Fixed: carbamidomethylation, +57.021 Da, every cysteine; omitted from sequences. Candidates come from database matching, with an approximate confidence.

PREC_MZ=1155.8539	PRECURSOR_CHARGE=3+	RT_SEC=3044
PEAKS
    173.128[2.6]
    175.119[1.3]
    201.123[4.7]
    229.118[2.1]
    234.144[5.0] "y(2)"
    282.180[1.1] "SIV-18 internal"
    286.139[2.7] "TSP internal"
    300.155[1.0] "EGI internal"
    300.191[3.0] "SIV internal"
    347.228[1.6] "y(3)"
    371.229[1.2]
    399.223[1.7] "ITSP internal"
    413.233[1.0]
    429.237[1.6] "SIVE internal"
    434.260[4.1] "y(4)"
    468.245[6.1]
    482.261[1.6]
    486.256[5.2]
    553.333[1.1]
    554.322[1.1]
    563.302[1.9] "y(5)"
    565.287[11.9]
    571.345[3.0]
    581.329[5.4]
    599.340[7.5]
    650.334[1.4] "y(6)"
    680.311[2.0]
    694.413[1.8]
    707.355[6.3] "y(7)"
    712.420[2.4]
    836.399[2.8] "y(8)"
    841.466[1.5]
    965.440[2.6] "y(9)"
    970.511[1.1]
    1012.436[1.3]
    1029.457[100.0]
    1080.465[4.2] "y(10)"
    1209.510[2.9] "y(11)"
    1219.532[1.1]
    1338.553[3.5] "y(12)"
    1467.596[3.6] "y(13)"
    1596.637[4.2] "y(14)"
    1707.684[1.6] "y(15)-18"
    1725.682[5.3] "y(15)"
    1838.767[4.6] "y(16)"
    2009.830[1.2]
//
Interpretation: [+43.0058]-EGITSPEGSKSIVEGIIEEEEEDEEGSESISK (moderate); EGITSPEGSK[+43.0058]SIVEGIIEEEEEDEEGSESISK (very low)
Positional isomers that this scan does not fully resolve.
Protein match: Protein phosphatase methylesterase 1 (PPME1, Q9Y570) | Residues: 239-270 | Protein's organism: Homo sapiens

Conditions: The sample comes from Homo sapiens. Fragmentation mode: HCD.